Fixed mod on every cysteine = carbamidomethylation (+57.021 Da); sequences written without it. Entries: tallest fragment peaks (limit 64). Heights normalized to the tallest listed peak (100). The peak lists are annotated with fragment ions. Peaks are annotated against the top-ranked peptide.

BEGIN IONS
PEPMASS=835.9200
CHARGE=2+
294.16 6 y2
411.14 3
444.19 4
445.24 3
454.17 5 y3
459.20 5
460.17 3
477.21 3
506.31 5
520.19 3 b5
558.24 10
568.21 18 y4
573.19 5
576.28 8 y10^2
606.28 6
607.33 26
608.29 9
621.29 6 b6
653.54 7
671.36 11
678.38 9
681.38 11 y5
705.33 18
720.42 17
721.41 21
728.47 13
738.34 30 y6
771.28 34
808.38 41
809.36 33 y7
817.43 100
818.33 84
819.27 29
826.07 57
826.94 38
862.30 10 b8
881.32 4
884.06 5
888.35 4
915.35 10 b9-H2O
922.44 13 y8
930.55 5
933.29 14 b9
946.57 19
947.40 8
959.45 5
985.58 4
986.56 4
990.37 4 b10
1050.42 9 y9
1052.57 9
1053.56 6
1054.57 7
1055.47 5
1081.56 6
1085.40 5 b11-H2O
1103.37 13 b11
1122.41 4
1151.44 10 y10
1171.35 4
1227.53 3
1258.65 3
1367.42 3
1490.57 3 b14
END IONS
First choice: SVM[+15.9949]DATQIAGLNCLR[+6.0201] - 99%
PTMs: oxidation on M3 and a heavy SILAC label on R15 | Cleavages seen: 10 of 14 | From protein: Heat shock 70 kDa protein 4 (HSPA4, P34932) | Protein positions: 155-169 | Taxon: Homo sapiens | Stretches of unproven order: S1-A5

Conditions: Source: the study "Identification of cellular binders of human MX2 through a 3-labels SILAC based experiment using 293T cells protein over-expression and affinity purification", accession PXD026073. The specimen is from Homo sapiens. The study searches for cellular proteins that bind the interferon-induced antiviral protein MX2 in human 293T cells. Tagged MX2, MX1, the MX2 R11-13A mutant, GFP or GFP fused to the MX2 amino-terminal domain, or empty vector were over-expressed in cells labelled by 3-plex SILAC, affinity purified, pooled and compared by binding protein ratios. Experimental condition: strain: 293T; material: cell lysate; extract: streptavidin affinity purification. Digestion: trypsin. Source instrument: LTQ Orbitrap Velos. Fragments were measured at unit resolution, so match them within 0.5 m/z.